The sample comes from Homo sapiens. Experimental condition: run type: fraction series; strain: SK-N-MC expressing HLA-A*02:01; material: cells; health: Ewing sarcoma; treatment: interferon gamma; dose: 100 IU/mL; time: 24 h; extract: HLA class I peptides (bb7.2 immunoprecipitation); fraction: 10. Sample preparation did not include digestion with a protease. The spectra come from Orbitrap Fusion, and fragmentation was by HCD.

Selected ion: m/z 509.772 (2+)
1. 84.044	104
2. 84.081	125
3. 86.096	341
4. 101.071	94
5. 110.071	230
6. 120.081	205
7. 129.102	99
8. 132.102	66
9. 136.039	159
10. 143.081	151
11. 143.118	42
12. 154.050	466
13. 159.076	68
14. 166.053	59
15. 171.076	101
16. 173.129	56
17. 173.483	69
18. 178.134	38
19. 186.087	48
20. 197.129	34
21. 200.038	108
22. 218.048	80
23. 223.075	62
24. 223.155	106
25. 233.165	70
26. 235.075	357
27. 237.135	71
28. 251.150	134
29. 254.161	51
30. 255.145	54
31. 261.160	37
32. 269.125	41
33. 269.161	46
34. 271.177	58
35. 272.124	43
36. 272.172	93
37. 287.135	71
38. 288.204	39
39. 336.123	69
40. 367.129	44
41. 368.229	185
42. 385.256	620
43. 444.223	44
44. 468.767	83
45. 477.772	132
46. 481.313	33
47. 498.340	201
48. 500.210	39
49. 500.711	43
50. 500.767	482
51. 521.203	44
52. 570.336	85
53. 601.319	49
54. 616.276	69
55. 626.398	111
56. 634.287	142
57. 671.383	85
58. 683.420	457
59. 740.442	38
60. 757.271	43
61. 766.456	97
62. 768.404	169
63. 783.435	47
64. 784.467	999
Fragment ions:
* 132.102 = y1 +L
* 288.204 = y2 +R
* 385.256 = y3 +P
* 498.340 = y4 +I
* 626.398 = y5 +Q
* 683.420 = y6 +G
* 784.467 = y7 +T
* 235.075 = b2 +SM[+15.9949]
* 336.123 = b3 +T
* 521.203 = b5 +GQ
* 634.287 = b6 +I
* 444.223 = b8++ +PR
* 271.177 = y2-NH3
* 368.229 = y3-NH3
* 481.313 = y4-NH3
* 766.456 = y7-H2O
* 171.076 = b2-CH4SO
* 272.124 = b3-CH4SO
* 616.276 = b6-H2O
* 477.772 = p-CH4SO++
* 500.767 = p-H2O++
* 159.076 = internal TG
* 186.087 = internal GQ
* 254.161 = internal PR
* 269.125 = internal TGQ-H2O
* 287.135 = internal TGQ
* 84.044 = imm Q-NH3
* 86.096 = imm L/I
* 101.071 = imm Q
Interpretation: SM[+15.9949]TGQIPRL (99%)
PTMs: oxidation on M2; Chemical formula: C42H75N13O14S; Monoisotopic mass: 1017.5277 Da; Share of listed intensity explained: 61%; Protein match: Cytidine and dCMP deaminase domain-containing protein 1 (CDADC1, Q9BWV3); Species: Homo sapiens; Observed mass: 1017.529 Da; Order not shown by the fragments: S1-M2